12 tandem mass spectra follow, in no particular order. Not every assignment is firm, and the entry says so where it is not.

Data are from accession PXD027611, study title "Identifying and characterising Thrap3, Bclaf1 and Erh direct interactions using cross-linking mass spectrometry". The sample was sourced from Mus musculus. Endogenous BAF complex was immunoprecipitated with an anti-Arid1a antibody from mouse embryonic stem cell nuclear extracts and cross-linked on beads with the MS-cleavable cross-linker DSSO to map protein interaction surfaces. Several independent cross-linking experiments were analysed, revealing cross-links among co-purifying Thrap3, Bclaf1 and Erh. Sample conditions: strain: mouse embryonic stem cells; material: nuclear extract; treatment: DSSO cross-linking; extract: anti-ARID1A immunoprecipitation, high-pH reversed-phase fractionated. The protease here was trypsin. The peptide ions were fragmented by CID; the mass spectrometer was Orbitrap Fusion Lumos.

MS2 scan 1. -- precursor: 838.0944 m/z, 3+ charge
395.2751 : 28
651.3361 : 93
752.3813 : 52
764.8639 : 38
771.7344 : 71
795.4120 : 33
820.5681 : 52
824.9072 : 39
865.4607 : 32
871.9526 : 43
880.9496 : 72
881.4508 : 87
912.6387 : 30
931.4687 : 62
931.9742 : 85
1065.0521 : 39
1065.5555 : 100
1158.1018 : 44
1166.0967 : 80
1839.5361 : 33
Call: TFTVTEKPEVIDASELTPAVTTY 60%
Peak labels: 651.3361 y6 | 752.3813 y7 | 865.4607 y8 | 880.9496 b16++ | 931.4687 b17++ | 1065.0521 b20++ | 1166.0967 b22++ | 871.9526 b16-H2O++ | 881.4508 b16++ isotope | 931.9742 b17++ isotope

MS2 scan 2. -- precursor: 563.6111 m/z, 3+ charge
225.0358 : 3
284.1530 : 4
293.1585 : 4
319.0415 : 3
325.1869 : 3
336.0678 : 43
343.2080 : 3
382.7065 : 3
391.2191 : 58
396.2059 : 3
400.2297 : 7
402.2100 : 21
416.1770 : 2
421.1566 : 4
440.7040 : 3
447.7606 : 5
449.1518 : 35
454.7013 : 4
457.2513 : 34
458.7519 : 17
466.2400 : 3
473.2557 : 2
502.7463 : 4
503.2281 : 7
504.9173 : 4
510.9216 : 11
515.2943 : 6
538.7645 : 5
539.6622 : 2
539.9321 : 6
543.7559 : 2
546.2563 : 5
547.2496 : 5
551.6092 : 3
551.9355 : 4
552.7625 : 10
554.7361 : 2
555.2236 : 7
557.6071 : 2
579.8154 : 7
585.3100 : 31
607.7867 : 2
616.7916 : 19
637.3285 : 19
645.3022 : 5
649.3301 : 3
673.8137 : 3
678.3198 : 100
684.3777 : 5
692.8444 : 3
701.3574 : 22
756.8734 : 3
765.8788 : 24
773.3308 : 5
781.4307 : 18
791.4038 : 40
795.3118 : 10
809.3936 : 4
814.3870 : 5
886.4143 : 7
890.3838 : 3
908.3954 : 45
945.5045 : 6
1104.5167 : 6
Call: ASEQDELLPVQGGPAR with a sodium ion in place of a proton (+21.982 Da) (unlocalised) 90%
Peak labels: 343.2080 y3 | 400.2297 y4 | 457.2513 y5 | 585.3100 y6 | 293.1585 y6++ | 684.3777 y7 | 781.4307 y8 | 391.2191 y8++ | 447.7606 y9++ | 579.8154 y11++ | 637.3285 y12++ | 701.3574 y13++ | 765.8788 y14++ | 510.9216 y14+++ | 809.3936 y15++ | 539.9321 y15+++ | 416.1770 b4 | 795.3118 b7 | 908.3954 b8 | 1104.5167 b10 | 382.7065 y8-NH3++ | 692.8444 y13-NH3++ | 756.8734 y14-H2O++ | 890.3838 b8-H2O | 557.6071 precursor-H2O+++ | 325.1869 internal PVQ

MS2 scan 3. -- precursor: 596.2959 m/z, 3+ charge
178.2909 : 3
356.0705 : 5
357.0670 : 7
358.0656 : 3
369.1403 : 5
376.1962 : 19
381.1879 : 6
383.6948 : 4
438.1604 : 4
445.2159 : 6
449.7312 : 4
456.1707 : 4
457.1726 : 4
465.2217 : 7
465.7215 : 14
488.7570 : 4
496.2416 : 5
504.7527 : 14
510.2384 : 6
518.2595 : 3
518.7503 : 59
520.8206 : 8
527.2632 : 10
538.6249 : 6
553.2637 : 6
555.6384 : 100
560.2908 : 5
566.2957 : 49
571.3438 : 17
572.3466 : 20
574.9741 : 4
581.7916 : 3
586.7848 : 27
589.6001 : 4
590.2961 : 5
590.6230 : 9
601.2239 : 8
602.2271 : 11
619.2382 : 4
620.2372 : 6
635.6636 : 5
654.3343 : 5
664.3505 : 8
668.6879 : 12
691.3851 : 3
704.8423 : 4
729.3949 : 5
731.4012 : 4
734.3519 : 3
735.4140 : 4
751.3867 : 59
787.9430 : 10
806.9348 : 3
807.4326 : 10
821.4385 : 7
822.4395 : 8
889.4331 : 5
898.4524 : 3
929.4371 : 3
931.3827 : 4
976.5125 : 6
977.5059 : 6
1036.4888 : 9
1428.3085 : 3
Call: RPAGGPQN(-17.03)QFPFQFGR 35%
Peak labels: 654.3343 y5 | 751.3867 y6 | 376.1962 y6++ | 898.4524 y7 | 449.7312 y7++ | 664.3505 b7 | 381.1879 b8++ | 889.4331 b9 | 445.2159 b9++ | 1036.4888 b10 | 518.7503 b10++ | 704.8423 b13++ | 510.2384 b10-NH3++ | 590.2961 precursor-H2O+++ | 590.6230 precursor-NH3+++

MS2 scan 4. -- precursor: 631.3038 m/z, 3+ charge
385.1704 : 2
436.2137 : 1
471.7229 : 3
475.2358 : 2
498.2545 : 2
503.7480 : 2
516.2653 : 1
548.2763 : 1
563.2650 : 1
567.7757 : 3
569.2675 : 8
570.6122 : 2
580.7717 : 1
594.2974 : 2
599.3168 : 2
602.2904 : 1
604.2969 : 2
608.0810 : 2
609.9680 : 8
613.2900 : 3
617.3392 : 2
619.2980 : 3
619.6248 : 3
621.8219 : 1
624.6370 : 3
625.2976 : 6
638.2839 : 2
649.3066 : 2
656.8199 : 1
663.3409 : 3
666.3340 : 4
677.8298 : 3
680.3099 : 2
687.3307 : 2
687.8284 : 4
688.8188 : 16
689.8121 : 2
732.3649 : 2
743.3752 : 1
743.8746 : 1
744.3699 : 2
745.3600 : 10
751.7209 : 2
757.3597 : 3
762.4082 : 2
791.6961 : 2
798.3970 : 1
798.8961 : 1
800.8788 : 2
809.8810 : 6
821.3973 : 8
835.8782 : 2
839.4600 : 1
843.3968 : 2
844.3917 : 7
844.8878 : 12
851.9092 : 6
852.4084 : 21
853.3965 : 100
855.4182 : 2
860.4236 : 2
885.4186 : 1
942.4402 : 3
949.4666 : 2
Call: unidentified

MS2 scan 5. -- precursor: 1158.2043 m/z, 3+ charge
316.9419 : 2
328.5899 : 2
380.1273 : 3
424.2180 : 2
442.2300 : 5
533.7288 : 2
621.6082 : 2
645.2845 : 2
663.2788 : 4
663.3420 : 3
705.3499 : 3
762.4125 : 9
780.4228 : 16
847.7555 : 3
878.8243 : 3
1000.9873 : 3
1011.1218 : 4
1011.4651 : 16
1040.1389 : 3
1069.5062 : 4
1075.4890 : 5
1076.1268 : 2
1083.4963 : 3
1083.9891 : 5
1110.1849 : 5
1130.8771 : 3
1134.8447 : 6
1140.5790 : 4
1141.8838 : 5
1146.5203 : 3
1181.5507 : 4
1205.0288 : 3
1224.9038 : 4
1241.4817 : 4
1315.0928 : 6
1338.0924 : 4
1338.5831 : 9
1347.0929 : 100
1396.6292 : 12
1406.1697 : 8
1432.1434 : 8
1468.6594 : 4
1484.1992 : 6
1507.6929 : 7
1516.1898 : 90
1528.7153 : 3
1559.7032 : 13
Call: SGPLSPAAVPGNQM(+15.99)PPRPPSGQSDSIMHPSMNQS 45%; or SGPLSPAAVP(+15.99)GNQMPPRPPSGQSDSIMHPSMNQS 10%; or SGPLSPAAVPGNQMPPRPPSGQSDSIM(+15.99)HPSMNQS 5%
Peak labels under the best match: 663.2788 y6 | 1075.4890 y20++ | 1347.0929 y25++ | 1396.6292 y26++ | 1432.1434 y27++ | 1516.1898 y29++ | 1559.7032 y30++ | 1110.1849 y32+++ | 442.2300 b5 | 780.4228 b9 | 1315.0928 y25-CH4SO++ | 1338.0924 y25-H2O++ | 1338.5831 y25-NH3++ | 1484.1992 y29-CH4SO++ | 424.2180 b5-H2O | 663.3420 b8-H2O | 762.4125 b9-H2O

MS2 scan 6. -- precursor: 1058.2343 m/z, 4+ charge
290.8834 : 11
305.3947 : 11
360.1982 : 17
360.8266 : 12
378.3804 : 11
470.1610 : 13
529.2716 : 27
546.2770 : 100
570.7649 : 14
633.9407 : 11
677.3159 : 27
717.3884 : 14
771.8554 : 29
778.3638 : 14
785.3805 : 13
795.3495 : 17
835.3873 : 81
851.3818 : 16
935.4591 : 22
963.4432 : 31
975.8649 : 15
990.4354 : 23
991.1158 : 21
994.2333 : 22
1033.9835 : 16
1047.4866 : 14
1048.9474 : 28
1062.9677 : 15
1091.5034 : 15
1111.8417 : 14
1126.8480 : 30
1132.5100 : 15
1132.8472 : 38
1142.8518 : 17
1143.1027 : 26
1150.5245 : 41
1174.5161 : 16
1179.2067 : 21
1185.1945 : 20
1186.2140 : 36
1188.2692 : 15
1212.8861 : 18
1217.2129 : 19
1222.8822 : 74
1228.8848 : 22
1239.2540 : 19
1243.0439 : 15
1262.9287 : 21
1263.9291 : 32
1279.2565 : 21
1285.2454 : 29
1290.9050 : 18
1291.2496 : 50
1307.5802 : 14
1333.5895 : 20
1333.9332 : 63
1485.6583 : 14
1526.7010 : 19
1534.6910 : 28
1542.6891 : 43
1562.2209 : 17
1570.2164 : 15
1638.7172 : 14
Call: DRVSAPPGSSAQQNM(+15.99)PPQM(+31.99)MGGPIQASAEVAQQGTMWQGR 15%; or DRVSAPPGSSAQQNM(+15.99)PPQMM(+31.99)GGPIQASAEVAQQGTMWQGR 15%; or DRVSAPPGSSAQQNMPPQM(+31.99)M(+15.99)GGPIQASAEVAQQGTMWQGR 5%
Peak labels under the best match: 360.1982 y3 | 546.2770 y4 | 677.3159 y5 | 778.3638 y6 | 835.3873 y7 | 963.4432 y8 | 1091.5034 y9 | 1638.7172 y30++ | 529.2716 b5 | 1542.6891 b15 | 771.8554 b15++ | 1534.6910 b30++ | 1570.2164 b31++

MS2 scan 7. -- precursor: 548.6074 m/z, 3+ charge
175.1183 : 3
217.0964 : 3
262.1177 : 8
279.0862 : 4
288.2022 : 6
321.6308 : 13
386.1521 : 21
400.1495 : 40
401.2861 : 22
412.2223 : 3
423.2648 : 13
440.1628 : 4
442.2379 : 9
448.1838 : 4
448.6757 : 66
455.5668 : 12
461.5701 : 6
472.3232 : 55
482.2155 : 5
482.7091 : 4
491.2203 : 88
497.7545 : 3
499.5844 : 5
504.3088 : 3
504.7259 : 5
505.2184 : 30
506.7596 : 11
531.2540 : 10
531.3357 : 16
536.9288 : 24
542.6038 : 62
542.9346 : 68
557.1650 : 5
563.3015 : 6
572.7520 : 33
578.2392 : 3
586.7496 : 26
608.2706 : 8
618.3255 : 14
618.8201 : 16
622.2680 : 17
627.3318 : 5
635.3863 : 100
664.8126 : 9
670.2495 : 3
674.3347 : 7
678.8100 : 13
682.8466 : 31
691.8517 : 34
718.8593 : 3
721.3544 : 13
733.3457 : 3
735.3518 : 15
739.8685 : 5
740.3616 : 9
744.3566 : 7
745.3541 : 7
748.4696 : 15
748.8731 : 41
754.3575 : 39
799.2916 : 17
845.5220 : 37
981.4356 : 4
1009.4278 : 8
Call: FNEQIEPIYALLR and a calcium ion in place of two protons (+37.947 Da), position not fixed by the fragments 90%
Peak labels: 175.1183 y1 | 288.2022 y2 | 401.2861 y3 | 472.3232 y4 | 635.3863 y5 | 748.4696 y6 | 845.5220 y7 | 423.2648 y7++ | 506.7596 y8++ | 563.3015 y9++ | 627.3318 y10++ | 691.8517 y11++ | 461.5701 y11+++ | 748.8731 y12++ | 499.5844 y12+++ | 262.1177 b2 | 799.2916 b6 | 1009.4278 b8 | 497.7545 y8-H2O++ | 618.3255 y10-H2O++ | 618.8201 y10-NH3++ | 682.8466 y11-H2O++ | 739.8685 y12-H2O++ | 740.3616 y12-NH3++ | 981.4356 a8 | 542.6038 precursor-H2O+++ | 542.9346 precursor-NH3+++ | 491.2203 internal IE(+37.95)PI

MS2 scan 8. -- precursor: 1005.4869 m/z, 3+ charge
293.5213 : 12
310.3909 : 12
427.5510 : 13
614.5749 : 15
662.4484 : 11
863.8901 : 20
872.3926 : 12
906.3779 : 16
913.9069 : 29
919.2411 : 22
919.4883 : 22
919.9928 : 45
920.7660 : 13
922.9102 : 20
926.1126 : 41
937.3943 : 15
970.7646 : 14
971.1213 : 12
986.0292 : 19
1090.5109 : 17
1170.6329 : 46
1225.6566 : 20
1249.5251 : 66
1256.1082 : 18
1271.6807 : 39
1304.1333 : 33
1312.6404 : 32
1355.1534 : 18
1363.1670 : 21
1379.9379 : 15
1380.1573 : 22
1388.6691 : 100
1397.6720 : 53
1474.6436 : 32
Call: FGAM(+15.99)GGGGPSAAGGGTPQPTATPTLNQLLTSPS 60%
Peak labels: 1170.6329 y11 | 1271.6807 y12 | 906.3779 b11 | 1249.5251 b16 | 1474.6436 b18

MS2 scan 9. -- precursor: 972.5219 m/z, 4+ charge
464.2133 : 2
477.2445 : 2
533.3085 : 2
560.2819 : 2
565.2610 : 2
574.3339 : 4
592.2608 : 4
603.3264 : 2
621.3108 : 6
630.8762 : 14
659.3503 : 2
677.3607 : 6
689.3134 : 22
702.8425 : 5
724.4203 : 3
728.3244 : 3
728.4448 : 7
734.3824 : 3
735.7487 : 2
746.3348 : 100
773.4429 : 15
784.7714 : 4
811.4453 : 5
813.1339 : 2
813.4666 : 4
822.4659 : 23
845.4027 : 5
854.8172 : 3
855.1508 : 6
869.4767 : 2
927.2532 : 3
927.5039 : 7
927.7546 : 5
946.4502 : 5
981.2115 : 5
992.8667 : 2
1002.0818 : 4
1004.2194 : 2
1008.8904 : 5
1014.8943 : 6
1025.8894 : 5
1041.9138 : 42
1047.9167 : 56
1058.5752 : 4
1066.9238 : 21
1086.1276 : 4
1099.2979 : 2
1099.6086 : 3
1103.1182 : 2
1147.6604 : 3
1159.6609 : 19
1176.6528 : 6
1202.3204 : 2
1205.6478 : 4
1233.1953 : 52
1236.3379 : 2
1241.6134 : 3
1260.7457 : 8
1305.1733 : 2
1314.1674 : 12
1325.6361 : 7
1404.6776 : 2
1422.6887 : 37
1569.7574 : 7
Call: LPPHLAVPPPGAIPPALHLNPAFFPPPNATVGPPPDTY 90%
Peak labels: 592.2608 y5 | 689.3134 y6 | 746.3348 y7 | 845.4027 y8 | 946.4502 y9 | 1325.6361 y13 | 1422.6887 y14 | 1569.7574 y15 | 1314.1674 y25++ | 728.4448 b7 | 1147.6604 b12 | 574.3339 b12++ | 1260.7457 b13 | 630.8762 b13++ | 1002.0818 b20++ | 1086.1276 b22++ | 724.4203 b22+++ | 1159.6609 b23++ | 773.4429 b23+++ | 1233.1953 b24++ | 822.4659 b24+++ | 854.8172 b25+++ | 981.2115 b29+++ | 1014.8943 b30+++ | 1047.9167 b31+++ | 1066.9238 b32+++ | 1202.3204 b36+++ | 728.3244 y7-H2O | 1404.6776 y14-H2O | 1305.1733 y25-H2O++ | 477.2445 internal PPPNA | 533.3085 internal PPPGAI | 560.2819 internal PAFFP | 855.1508 b25+++ isotope

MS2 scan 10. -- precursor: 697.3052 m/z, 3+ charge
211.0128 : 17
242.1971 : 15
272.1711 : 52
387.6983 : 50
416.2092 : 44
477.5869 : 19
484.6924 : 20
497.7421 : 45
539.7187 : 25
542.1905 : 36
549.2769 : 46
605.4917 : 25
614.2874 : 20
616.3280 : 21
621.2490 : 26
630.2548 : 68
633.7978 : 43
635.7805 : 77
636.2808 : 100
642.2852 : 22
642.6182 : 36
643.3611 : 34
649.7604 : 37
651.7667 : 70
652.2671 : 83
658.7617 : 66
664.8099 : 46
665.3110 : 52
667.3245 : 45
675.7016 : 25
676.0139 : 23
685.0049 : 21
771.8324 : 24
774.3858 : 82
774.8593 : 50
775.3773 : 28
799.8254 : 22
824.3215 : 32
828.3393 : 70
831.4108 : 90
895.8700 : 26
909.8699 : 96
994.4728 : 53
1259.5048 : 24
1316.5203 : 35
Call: SM(+15.99)GSYGPQGSQYGPQGGYPR 90%
Peak labels: 272.1711 y2 | 549.2769 y5 | 774.3858 y7 | 387.6983 y7++ | 831.4108 y8 | 416.2092 y8++ | 994.4728 y9 | 497.7421 y9++ | 633.7978 y12++ | 774.8593 y15++ | 542.1905 b5 | 824.3215 b8 | 1259.5048 b12 | 1316.5203 b13

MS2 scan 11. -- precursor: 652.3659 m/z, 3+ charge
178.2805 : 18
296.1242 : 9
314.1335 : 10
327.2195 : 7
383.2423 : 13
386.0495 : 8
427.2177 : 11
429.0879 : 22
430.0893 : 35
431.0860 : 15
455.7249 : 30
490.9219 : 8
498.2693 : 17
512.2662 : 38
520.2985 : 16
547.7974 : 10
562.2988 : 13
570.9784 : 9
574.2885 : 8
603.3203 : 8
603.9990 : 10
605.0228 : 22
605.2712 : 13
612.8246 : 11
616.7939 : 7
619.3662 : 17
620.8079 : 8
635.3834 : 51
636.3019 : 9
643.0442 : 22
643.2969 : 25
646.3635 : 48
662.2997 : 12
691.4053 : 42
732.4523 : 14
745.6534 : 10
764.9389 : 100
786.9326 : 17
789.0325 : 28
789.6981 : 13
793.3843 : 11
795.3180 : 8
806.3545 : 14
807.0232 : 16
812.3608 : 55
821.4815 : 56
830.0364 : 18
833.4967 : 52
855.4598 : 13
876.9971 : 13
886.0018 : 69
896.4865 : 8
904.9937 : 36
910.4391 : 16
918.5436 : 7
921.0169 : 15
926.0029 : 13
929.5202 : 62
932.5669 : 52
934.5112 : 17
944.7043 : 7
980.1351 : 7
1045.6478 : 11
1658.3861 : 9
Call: PSELFAQHIVTIVHHVK 99%
Peak labels: 383.2423 y3 | 520.2985 y4 | 619.3662 y5 | 732.4523 y6 | 833.4967 y7 | 932.5669 y8 | 1045.6478 y9 | 691.4053 y12++ | 764.9389 y13++ | 821.4815 y14++ | 886.0018 y15++ | 929.5202 y16++ | 314.1335 b3 | 427.2177 b4 | 574.2885 b5 | 910.4391 b8 | 455.7249 b8++ | 512.2662 b9++ | 786.9326 b14++ | 855.4598 b15++ | 904.9937 b16++ | 876.9971 y15-H2O++ | 921.0169 y16-NH3++ | 296.1242 b3-H2O | 603.3203 b11-H2O++ | 896.4865 b16-NH3++ | 646.3635 precursor-H2O+++

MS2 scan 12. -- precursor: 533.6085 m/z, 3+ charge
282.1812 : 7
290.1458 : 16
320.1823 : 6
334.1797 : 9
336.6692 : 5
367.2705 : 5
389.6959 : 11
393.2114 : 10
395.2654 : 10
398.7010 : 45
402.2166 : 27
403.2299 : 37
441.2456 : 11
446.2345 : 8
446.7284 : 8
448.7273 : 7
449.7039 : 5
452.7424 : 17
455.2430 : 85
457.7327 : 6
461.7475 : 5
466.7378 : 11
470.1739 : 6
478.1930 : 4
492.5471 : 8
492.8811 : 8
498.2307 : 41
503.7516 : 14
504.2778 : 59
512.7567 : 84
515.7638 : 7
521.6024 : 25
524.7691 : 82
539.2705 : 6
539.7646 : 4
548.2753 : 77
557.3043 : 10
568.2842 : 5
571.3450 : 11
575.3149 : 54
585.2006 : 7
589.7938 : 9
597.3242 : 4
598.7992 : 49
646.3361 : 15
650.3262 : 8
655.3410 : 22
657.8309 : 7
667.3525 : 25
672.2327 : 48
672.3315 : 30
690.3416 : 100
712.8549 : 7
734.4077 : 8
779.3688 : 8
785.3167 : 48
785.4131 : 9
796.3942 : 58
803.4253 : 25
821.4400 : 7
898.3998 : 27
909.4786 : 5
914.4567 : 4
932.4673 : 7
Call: QRPEGVEIDATLDR 99%
Peak labels: 290.1458 y2 | 403.2299 y3 | 504.2778 y4 | 575.3149 y5 | 690.3416 y6 | 803.4253 y7 | 402.2166 y7++ | 932.4673 y8 | 466.7378 y8++ | 657.8309 y12++ | 568.2842 b5 | 667.3525 b6 | 334.1797 b6++ | 796.3942 b7 | 398.7010 b7++ | 909.4786 b8 | 455.2430 b8++ | 512.7567 b9++ | 548.2753 b10++ | 598.7992 b11++ | 655.3410 b12++ | 712.8549 b13++ | 557.3043 y5-H2O | 672.3315 y6-H2O | 336.6692 y6-H2O++ | 785.4131 y7-H2O | 393.2114 y7-H2O++ | 914.4567 y8-H2O | 457.7327 y8-H2O++ | 650.3262 b6-NH3 | 779.3688 b7-NH3 | 389.6959 b7-H2O++ | 446.2345 b8-H2O++ | 446.7284 b8-NH3++ | 503.7516 b9-H2O++ | 539.2705 b10-H2O++ | 539.7646 b10-NH3++ | 589.7938 b11-H2O++ | 646.3361 b12-H2O++